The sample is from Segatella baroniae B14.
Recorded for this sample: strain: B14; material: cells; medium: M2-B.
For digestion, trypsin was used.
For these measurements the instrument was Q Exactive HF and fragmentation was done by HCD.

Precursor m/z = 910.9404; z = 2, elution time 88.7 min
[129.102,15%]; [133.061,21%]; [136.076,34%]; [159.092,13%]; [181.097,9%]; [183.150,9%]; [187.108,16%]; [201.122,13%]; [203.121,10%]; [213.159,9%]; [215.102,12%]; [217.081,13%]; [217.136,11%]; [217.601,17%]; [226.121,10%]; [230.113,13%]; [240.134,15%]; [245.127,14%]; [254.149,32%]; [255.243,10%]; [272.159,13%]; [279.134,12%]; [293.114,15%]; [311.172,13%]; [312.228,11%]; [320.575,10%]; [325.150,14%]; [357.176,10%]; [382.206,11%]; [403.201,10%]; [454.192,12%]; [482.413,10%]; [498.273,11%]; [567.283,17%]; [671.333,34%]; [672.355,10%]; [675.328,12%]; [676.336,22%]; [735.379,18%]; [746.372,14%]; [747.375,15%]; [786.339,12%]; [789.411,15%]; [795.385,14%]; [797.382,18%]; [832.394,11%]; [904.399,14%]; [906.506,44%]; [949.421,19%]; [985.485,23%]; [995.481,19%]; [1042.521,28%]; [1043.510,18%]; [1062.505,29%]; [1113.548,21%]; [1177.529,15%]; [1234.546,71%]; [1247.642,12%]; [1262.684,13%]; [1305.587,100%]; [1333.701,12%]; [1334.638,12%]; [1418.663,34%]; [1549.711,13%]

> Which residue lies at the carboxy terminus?
That is arginine (R).

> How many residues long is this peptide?
15 residues.

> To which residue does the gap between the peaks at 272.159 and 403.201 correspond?
The interval measures 131.042 and matches methionine (M), residue mass 131.040.

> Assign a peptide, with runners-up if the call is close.
ATVMLAGDIYDYFWR, probability 0.99

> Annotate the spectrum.
- Imm-Y, 136.076
- Imm-W, 159.092
- b3-H2O, 254.149
- b3, 272.159
- LAGD internal, 357.176
- b4, 403.201
- b5-H2O, 498.273
- y4, 671.333
- y6, 949.421
- y7, 1062.505
- y8, 1177.529
- y9, 1234.546
- y10, 1305.587
- y11, 1418.663
- y12, 1549.711